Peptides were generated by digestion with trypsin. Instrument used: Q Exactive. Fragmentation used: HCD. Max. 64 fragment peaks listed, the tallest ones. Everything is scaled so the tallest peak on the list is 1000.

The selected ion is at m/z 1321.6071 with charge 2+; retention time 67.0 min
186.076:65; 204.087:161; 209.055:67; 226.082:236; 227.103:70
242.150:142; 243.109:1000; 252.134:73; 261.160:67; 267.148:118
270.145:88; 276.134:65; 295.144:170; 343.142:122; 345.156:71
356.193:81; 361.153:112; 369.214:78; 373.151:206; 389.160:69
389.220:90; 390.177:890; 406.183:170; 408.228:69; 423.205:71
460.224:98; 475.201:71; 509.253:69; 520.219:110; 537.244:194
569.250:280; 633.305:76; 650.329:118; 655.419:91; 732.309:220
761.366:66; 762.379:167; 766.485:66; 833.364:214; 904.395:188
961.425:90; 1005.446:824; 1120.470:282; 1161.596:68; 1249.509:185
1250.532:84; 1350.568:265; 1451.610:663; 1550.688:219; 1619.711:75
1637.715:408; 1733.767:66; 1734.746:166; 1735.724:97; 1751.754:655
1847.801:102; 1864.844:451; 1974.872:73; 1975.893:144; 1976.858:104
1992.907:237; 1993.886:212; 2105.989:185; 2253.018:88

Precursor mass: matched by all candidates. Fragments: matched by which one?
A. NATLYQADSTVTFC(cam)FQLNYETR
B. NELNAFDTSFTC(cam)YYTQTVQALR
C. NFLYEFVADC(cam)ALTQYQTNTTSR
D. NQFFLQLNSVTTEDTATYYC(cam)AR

Best fit: D
Matches among the b and y ions: 2 for A, 0 for B, 1 for C and 21 for D.

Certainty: 90%
Ions assigned: 243.109 is b2 | 390.177 is b3 | 1005.446 is y8 | 1451.610 is y12 | 1751.754 is y15 | 1864.844 is y16 | 1637.715 is y14 | 1120.470 is y9 | 569.250 is y4 | 1350.568 is y11 | 1992.907 is y17 | 226.082 is b2-NH3 | 732.309 is y5 | 1550.688 is y13 | 833.364 is y6 | 373.151 is b3-NH3 | 537.244 is b4 | 904.395 is y7 | 1249.509 is y10 | 2105.989 is y18 | 406.183 is y3 | 295.144 is FF internal | 1734.746 is y15-NH3 | 1975.893 is y17-NH3 | 242.150 is LQ internal | 650.329 is b5 | 267.148 is FF-CO internal | 520.219 is b4-NH3 | 1847.801 is y16-NH3 | 389.220 is FLQ internal | 2253.018 is y19 | 356.193 is QLN internal | 633.305 is b5-NH3 | 1619.711 is y14-H2O | 1974.872 is y17-H2O | 423.205 is QFF internal | 408.228 is FFL internal | 389.160 is y3-NH3 | 509.253 is a4 | 261.160 is FL internal | 1733.767 is y15-H2O | 761.366 is b6-NH3 | 276.134 is QF internal